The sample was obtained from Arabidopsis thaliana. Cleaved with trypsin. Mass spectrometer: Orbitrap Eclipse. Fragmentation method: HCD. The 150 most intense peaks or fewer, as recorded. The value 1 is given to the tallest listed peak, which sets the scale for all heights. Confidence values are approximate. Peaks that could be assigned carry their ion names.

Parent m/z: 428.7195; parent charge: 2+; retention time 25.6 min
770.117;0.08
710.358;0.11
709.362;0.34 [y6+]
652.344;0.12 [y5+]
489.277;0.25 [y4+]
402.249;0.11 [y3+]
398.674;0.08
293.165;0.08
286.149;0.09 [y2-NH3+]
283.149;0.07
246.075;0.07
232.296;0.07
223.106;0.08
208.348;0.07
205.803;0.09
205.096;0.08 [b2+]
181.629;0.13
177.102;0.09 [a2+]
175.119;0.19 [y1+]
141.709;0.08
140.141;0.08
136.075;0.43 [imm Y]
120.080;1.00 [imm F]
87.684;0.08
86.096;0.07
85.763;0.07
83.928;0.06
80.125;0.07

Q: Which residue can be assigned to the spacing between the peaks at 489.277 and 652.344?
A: A residue mass of 163.063, that of tyrosine (Y), matches the observed gap of 163.067.

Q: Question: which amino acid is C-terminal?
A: R, arginine.

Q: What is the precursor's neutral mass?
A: With 1.00728 as the proton mass, (m/z − 1.00728) × 2 = 855.424 Da.

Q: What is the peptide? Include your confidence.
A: FGYSVQR (prob. 0.99)

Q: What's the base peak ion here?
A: Identity of m/z 120.080: imm F - the immonium ion of phenylalanine.